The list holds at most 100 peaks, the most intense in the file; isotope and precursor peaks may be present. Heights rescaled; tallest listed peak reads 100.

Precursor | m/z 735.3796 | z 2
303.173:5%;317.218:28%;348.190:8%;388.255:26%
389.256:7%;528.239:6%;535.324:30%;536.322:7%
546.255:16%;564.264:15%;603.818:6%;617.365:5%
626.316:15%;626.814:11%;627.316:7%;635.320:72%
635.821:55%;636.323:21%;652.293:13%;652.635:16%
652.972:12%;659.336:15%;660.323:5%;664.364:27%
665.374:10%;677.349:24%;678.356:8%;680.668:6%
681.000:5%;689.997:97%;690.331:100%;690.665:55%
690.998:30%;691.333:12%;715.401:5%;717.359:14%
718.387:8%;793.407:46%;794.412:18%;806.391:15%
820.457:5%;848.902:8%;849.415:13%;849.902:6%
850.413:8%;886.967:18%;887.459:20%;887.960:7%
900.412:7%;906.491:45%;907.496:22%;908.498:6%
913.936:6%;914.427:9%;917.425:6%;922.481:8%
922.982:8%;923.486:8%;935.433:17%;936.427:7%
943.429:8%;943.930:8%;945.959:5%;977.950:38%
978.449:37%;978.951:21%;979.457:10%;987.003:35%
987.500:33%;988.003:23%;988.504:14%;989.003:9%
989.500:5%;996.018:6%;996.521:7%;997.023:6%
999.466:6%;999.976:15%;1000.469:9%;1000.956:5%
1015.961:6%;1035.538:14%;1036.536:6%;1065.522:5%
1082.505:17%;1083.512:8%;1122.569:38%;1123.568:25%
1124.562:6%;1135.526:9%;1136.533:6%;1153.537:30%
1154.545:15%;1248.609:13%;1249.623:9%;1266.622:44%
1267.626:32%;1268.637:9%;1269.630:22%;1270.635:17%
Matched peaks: 317.218 [y3] | 388.255 [y4] | 535.324 [y5] | 664.364 [y6] | 793.407 [y7] | 906.491 [y8] | 1035.538 [y9] | 1122.569 [y10] | 1269.630 [y11] | 635.320 [y11^2] | 348.190 [b3] | 564.264 [b5] | 677.349 [b6] | 806.391 [b7] | 935.433 [b8] | 1082.505 [b9] | 1153.537 [b10] | 1266.622 [b11] | 626.316 [y11-H2O^2] | 546.255 [b5-H2O] | 659.336 [b6-H2O] | 917.425 [b8-H2O] | 1135.526 [b10-H2O] | 1248.609 [b11-H2O] | 389.256 [y4 isotope] | 626.814 [y11-H2O^2 isotope] | 627.316 [y11-H2O^2 2nd isotope] | 635.821 [y11^2 isotope] | 636.323 [y11^2 2nd isotope] | 665.374 [y6 isotope] | 678.356 [b6 isotope] | 794.412 [y7 isotope] | 907.496 [y8 isotope] | 908.498 [y8 2nd isotope] | 1036.536 [y9 isotope] | 1083.512 [b9 isotope] | 1123.568 [y10 isotope] | 1124.562 [y10 2nd isotope] | 1136.533 [b10-H2O isotope] | 1154.545 [b10 isotope] | 1249.623 [b11-H2O isotope] | 1267.626 [b11 isotope] | 1268.637 [b11 2nd isotope] | 1270.635 [y11 isotope]
Proposed peptide: SLFSELEEFALGK
Posterior probability: 0.99
Molecular formula: C68H104N14O22
Theoretical neutral mass: 1468.7450 Da
Stretches of unproven order: S1-L2, G12-K13

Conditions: Digested with trypsin. Instrument: LTQ Orbitrap Velos, CID.